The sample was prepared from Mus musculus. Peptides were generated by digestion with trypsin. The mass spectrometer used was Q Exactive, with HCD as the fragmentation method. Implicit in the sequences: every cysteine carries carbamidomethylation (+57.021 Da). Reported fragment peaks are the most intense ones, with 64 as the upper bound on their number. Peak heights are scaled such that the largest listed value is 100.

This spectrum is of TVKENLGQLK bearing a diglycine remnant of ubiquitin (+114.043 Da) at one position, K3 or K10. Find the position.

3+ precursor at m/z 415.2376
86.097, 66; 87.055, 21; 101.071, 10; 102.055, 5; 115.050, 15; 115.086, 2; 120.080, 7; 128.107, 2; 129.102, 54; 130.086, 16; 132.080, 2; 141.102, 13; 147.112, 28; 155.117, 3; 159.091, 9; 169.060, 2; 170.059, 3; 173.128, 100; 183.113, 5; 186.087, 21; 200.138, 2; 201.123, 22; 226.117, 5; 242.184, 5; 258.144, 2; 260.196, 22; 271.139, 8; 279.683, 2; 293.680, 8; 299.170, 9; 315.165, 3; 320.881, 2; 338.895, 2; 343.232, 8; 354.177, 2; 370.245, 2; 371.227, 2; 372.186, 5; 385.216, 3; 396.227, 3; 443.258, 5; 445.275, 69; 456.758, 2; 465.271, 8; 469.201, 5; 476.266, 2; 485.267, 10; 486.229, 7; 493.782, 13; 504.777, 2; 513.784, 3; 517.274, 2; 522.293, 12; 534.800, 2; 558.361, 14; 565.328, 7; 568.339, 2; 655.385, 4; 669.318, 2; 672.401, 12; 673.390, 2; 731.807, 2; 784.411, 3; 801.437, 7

Ion evidence (y1 at 147.112, y2 at 260.196 and y4 at 445.275) fits K3, not K10. K3 is the site: TVK(+114.04)ENLGQLK.

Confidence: very strong, 99%
Peak assignments: 86.097 immonium L/I, 87.055 immonium N, 101.071 immonium Q, 102.055 immonium E, 129.102 y1-H2O, 130.086 y1-NH3, 147.112 y1, 173.128 a2, 183.113 b2-H2O, 186.087 internal GQ, 201.123 b2, 242.184 y2-H2O, 260.196 y2, 279.683 y5++, 299.170 internal LGQ, 354.177 internal K(+114.04)E-H2O, 370.245 y3-H2O, 371.227 y3-NH3, 372.186 internal K(+114.04)E, 443.258 b3, 445.275 y4, 486.229 internal K(+114.04)EN, 513.784 y8-NH3++, 522.293 y8++, 558.361 y5, 669.318 b5-NH3, 672.401 y6, 784.411 y7-NH3, 801.437 y7